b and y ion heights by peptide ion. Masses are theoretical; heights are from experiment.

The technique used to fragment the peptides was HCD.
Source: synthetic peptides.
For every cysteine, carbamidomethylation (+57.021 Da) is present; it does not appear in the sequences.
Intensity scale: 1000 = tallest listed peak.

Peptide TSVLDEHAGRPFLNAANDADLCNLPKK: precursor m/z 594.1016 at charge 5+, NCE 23
147.113/100 (y1)
189.087/1000 (b2)
275.208/19 (y2)
288.155/91 (b3)
300.197/21 (y5(2+))
372.261/241 (y3)
380.213/65 (y6(2+))
391.688/31 (b7(2+))
401.239/24 (b4)
436.755/333 (y7(2+))
485.345/42 (y4)
494.268/95 (y8(2+))
513.263/43 (b14(3+))
515.256/16 (y14(3+))
516.266/98 (b5)
529.787/216 (y9(2+))
536.943/81 (b15(3+))
560.622/34 (b16(3+))
582.294/767 (b11(2+))
587.300/291 (y10(2+))
598.636/35 (b17(3+))
599.388/118 (y5)
636.978/144 (b18(3+))
644.322/210 (y11(2+))
645.309/46 (b6)
660.657/35 (b19(3+))
679.840/73 (y12(2+))
699.000/69 (b20(3+))
705.365/121 (y19(3+))
712.370/37 (b13(2+))
715.359/55 (y13(2+))
729.044/138 (y20(3+))
759.418/229 (y6)
769.392/69 (b14(2+))
774.731/63 (y21(3+))
804.910/111 (b15(2+))
840.429/83 (b16(2+))
856.087/73 (y23(3+))
872.502/48 (y7)
893.782/37 (y24(3+))
897.450/36 (b17(2+))
954.964/95 (b18(2+))
987.529/83 (y8)
1047.996/35 (b20(2+))

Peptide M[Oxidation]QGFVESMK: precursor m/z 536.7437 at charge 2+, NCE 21
147.113/515 (y1)
276.101/416 (b2)
365.185/92 (y3)
494.228/239 (y4)
593.296/80 (y5)
740.365/189 (y6)
797.386/748 (y7)
925.445/1000 (y8)

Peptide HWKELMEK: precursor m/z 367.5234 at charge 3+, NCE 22
147.113/506 (y1)
226.624/171 (b3(2+))
260.644/183 (y4(2+))
276.155/363 (y2)
291.145/629 (b4(2+))
324.146/553 (b2)
347.687/500 (b5(2+))
389.212/291 (y6(2+))
407.196/1000 (y3)
413.207/176 (b6(2+))
452.240/243 (b3)
477.729/326 (b7(2+))
482.252/652 (y7(2+))
520.280/757 (y4)
581.283/116 (b4)
649.323/350 (y5)
694.367/92 (b5)
777.417/51 (y6)
825.408/39 (b6)

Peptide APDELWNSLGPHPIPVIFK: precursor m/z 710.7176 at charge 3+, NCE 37
147.113/621 (y1)
169.097/247 (b2)
204.136/12 (y3(2+))
284.124/315 (b3)
294.181/1000 (y2)
407.265/411 (y3)
413.167/382 (b4)
475.795/52 (y8(2+))
506.334/25 (y4)
524.321/12 (y9(2+))
526.251/114 (b5)
552.832/74 (y10(2+))
603.386/667 (y5)
609.374/66 (y11(2+))
652.890/118 (y12(2+))
659.315/55 (b12(2+))
709.911/130 (y13(2+))
712.330/50 (b6)
716.471/30 (y6)
764.383/106 (b14(2+))
802.951/186 (y14(2+))
813.523/453 (y7)
826.373/29 (b7)
859.493/47 (y15(2+))
862.444/24 (b16(2+))
913.405/13 (b8)
924.014/15 (y16(2+))
950.582/65 (y8)
981.528/36 (y17(2+))
1047.635/112 (y9)
1083.510/15 (b10)
1104.656/212 (y10)
1217.740/73 (y11)
1304.772/80 (y12)
1317.622/18 (b12)
1418.815/73 (y13)
1604.895/18 (y14)

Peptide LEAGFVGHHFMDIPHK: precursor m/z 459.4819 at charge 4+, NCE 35
147.113/298 (y1)
191.116/87 (y3(2+))
243.134/527 (b2)
247.658/40 (y4(2+))
284.172/355 (y2)
314.171/40 (b3)
371.193/51 (b4)
381.224/1000 (y3)
439.889/23 (y11(3+))
444.226/29 (y7(2+))
488.912/32 (y12(3+))
494.309/242 (y4)
507.919/35 (y13(3+))
512.755/270 (y8(2+))
518.261/38 (b5)
531.598/30 (y14(3+))
581.285/125 (y9(2+))
609.336/117 (y5)
609.795/363 (y10(2+))
659.330/332 (y11(2+))
732.864/83 (y12(2+))
740.376/123 (y6)
761.375/159 (y13(2+))
796.893/33 (y14(2+))
887.444/185 (y7)
1024.503/149 (y8)

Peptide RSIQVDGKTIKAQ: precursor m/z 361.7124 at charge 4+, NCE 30
147.076/636 (y1)
218.114/296 (y2)
244.140/715 (b2)
344.721/82 (y6(2+))
346.208/463 (y3)
357.224/1000 (b3)
373.232/289 (y7(2+))
430.745/458 (y8(2+))
459.293/253 (y4)
480.280/256 (y9(2+))
485.283/429 (b4)
560.340/490 (y5)
688.435/48 (y6)
745.457/101 (y7)
860.484/73 (y8)

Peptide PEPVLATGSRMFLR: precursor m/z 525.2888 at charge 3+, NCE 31
175.119/50 (y1)
227.103/135 (b2)
288.203/6 (y2)
433.737/5 (y7(2+))
484.261/26 (y8(2+))
519.779/59 (y9(2+))
576.321/208 (y10(2+))
625.856/84 (y11(2+))
674.382/1000 (y12(2+))
738.903/93 (y13(2+))

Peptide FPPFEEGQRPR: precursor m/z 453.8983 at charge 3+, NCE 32
175.119/48 (y1)
245.128/63 (b2)
272.172/38 (y2)
307.180/35 (y5(2+))
342.181/4 (b3)
371.701/44 (y6(2+))
428.273/3 (y3)
436.223/38 (y7(2+))
509.757/116 (y8(2+))
556.331/3 (y4)
558.283/1000 (y9(2+))
606.810/57 (y10(2+))
613.353/20 (y5)
742.395/10 (y6)
871.438/12 (y7)
1018.506/11 (y8)

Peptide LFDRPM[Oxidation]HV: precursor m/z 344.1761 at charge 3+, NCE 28
118.086/154 (y1)
250.120/6 (y4(2+))
255.145/365 (y2)
261.160/27 (b2)
328.171/227 (y5(2+))
385.684/394 (y6(2+))
402.181/44 (y3)
459.219/1000 (y7(2+))
499.233/90 (y4)
532.288/16 (b4)
655.334/33 (y5)
770.361/74 (y6)
776.376/28 (b6)

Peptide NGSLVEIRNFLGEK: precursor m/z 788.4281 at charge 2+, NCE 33
147.113/886 (y1)
172.072/673 (b2)
259.104/838 (b3)
276.155/247 (y2)
333.177/1000 (y3)
372.188/344 (b4)
446.261/270 (y4)
471.256/92 (b5)
488.782/66 (y8(2+))
492.267/31 (b9(2+))
553.304/129 (y9(2+))
565.801/44 (b10(2+))
593.329/109 (y5)
600.299/76 (b6)
602.838/214 (y10(2+))
659.380/310 (y11(2+))
702.896/316 (y12(2+))
707.372/112 (y6)
713.383/43 (b7)
731.407/419 (y13(2+))
863.473/292 (y7)
869.484/157 (b8)
976.557/540 (y8)
983.527/149 (b9)
1105.600/979 (y9)
1130.595/251 (b10)
1204.668/815 (y10)
1243.679/360 (b11)
1300.701/254 (b12)
1317.753/306 (y11)
1404.785/104 (y12)
1429.743/275 (b13)

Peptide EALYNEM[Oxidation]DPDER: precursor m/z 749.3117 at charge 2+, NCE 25
175.119/116 (y1)
201.087/660 (b2)
304.162/440 (y2)
314.171/615 (b3)
419.188/43 (y3)
454.177/17 (y7(2+))
477.234/107 (b4)
511.198/165 (y8(2+))
516.241/909 (y4)
591.277/61 (b5)
592.730/570 (y9(2+))
631.268/401 (y5)
649.272/493 (y10(2+))
684.790/29 (y11(2+))
720.320/57 (b6)
778.304/523 (y6)
867.355/28 (b7)
907.346/519 (y7)
982.382/70 (b8)
1021.389/1000 (y8)
1184.452/592 (y9)
1194.462/35 (b10)
1297.536/79 (y10)

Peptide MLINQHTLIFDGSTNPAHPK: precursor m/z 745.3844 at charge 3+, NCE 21
147.113/76 (y1)
244.166/521 (y2)
245.132/342 (b2)
381.224/140 (y3)
382.706/46 (y7(2+))
426.222/74 (y8(2+))
454.733/159 (y9(2+))
476.258/154 (b8(2+))
512.246/123 (y10(2+))
532.800/291 (b9(2+))
549.314/431 (y5)
585.781/282 (y11(2+))
606.334/62 (b10(2+))
663.357/197 (y6)
663.847/199 (b11(2+))
692.358/50 (b12(2+))
735.874/99 (b13(2+))
737.376/185 (b6)
764.405/205 (y7)
786.398/66 (b14(2+))
817.918/136 (y15(2+))
838.424/60 (b7)
843.419/80 (b15(2+))
851.437/70 (y8)
881.947/80 (y16(2+))
908.458/251 (y9)
938.969/415 (y17(2+))
951.508/196 (b8)
995.511/472 (y18(2+))
995.994/1000 (b18(2+))
1023.485/269 (y10)
1052.053/87 (y19(2+))
1064.592/214 (b9)
1170.554/191 (y11)
1211.661/66 (b10)
1326.688/53 (b11)
1383.709/52 (b12)

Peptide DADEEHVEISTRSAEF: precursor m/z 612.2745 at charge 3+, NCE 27
166.086/448 (y1)
187.071/361 (b2)
295.129/15 (y2)
302.098/81 (b3)
399.193/9 (y7(2+))
431.141/13 (b4)
455.735/16 (y8(2+))
463.180/32 (b8(2+))
563.238/16 (b10(2+))
609.299/30 (y5)
638.320/87 (y11(2+))
691.813/25 (b12(2+))
697.242/23 (b6)
702.841/86 (y12(2+))
710.347/76 (y6)
735.329/12 (b13(2+))
767.363/119 (y13(2+))
770.847/78 (b14(2+))
796.311/32 (b7)
797.379/262 (y7)
824.876/1000 (y14(2+))
835.369/390 (b15(2+))
860.395/52 (y15(2+))
910.463/90 (y8)
925.353/99 (b8)
1038.438/24 (b9)
1039.505/96 (y9)
1138.574/38 (y10)

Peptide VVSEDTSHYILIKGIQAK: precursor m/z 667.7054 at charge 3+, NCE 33
147.113/107 (y1)
199.144/389 (b2)
218.150/90 (y2)
286.176/43 (b3)
322.708/15 (y6(2+))
346.208/118 (y3)
459.293/40 (y4)
516.314/347 (y5)
573.866/15 (y10(2+))
642.395/134 (y11(2+))
644.409/254 (y6)
685.911/58 (y12(2+))
736.435/128 (y13(2+))
757.493/159 (y7)
793.949/207 (y14(2+))
858.470/91 (y15(2+))
870.577/247 (y8)
901.986/1000 (y16(2+))
951.520/166 (y17(2+))
983.661/208 (y9)
1018.448/19 (b9)
1131.532/14 (b10)
1146.724/193 (y10)
1244.616/37 (b11)
1283.783/61 (y11)
1370.815/14 (y12)